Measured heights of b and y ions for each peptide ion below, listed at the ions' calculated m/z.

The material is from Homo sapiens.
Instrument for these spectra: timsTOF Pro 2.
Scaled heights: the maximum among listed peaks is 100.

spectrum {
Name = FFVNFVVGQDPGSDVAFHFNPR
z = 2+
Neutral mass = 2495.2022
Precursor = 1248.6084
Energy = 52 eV
M/Z                RelativeIntensity  label
========================================================
386.215            41                 y3
508.255            85                 b4
533.283            79                 y4
655.324            43                 b5
670.342            44                 y5
754.392            100                b6
817.410            65                 y6
853.461            55                 b7
987.516            36                 y8
1153.568           38                 b10
1250.620           67                 b11
1394.674           45                 b13
}

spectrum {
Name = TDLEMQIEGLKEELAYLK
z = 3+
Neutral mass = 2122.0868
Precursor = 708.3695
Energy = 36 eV
M/Z                RelativeIntensity  label
========================================================
217.082            14                 b2
260.197            7                  y2
330.166            30                 b3
423.260            4                  y3
459.209            17                 b4
494.297            8                  y4
497.284            5                  y8++
553.826            8                  y9++
582.337            17                 y10++
590.249            8                  b5
607.381            13                 y5
646.858            25                 y11++
694.342            2                  b12++
703.401            25                 y12++
718.308            3                  b6
736.424            9                  y6
758.864            5                  b13++
767.430            54                 y13++
815.406            6                  b14++
831.392            6                  b7
832.950            78                 y14++
850.924            4                  b15++
865.467            15                 y7
897.471            100                y15++
932.456            9                  b16++
954.013            59                 y16++
960.434            4                  b8
988.998            3                  b17++
993.562            7                  y8
1011.527           32                 y17++
1017.456           4                  b9
1106.646           6                  y9
1130.540           5                  b10
1163.667           12                 y10
1258.635           3                  b11
1292.710           12                 y11
1387.677           1                  b12
1405.794           4                  y12
1664.893           3                  y14
}

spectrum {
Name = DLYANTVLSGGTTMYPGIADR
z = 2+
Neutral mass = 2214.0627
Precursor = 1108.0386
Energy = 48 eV
M/Z                RelativeIntensity  label
========================================================
229.118            2                  b2
290.146            2                  y2
361.183            19                 y3
392.182            5                  b3
463.219            8                  b4
474.267            3                  y4
531.289            5                  y5
577.262            8                  b5
628.341            100                y6
678.309            27                 b6
777.378            16                 b7
791.405            34                 y7
890.462            22                 b8
922.445            13                 y8
977.494            9                  b9
1023.493           12                 y9
1034.515           2                  b10
1091.537           4                  b11
1124.541           8                  y10
1181.562           11                 y11
1192.584           4                  b12
1238.583           26                 y12
1293.632           2                  b13
1325.615           18                 y13
1424.673           3                  b14
1438.699           11                 y14
1537.768           5                  y15
1587.736           3                  b15
1638.816           3                  y16
1684.789           1                  b16
}

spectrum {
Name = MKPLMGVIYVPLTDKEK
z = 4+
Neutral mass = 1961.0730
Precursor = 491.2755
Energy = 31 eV
M/Z                RelativeIntensity  label
========================================================
379.209            58                 b7++
404.250            47                 y3
415.735            74                 y7++
465.269            54                 y8++
470.280            72                 b4
519.277            57                 y4
620.325            77                 y5
658.341            44                 b6
733.409            60                 y6
757.410            18                 b7
830.462            40                 y7
870.494            26                 b8
929.530            100                y8
1092.594           37                 y9
}

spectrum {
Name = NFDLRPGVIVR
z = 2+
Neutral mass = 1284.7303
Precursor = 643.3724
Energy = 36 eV
M/Z                RelativeIntensity  label
========================================================
274.187            39                 y2
377.146            40                 b3
387.271            54                 y3
543.361            54                 y5
640.414            100                y6
646.331            40                 b5
899.473            7                  b8
1012.557           37                 b9
1111.626           47                 b10
}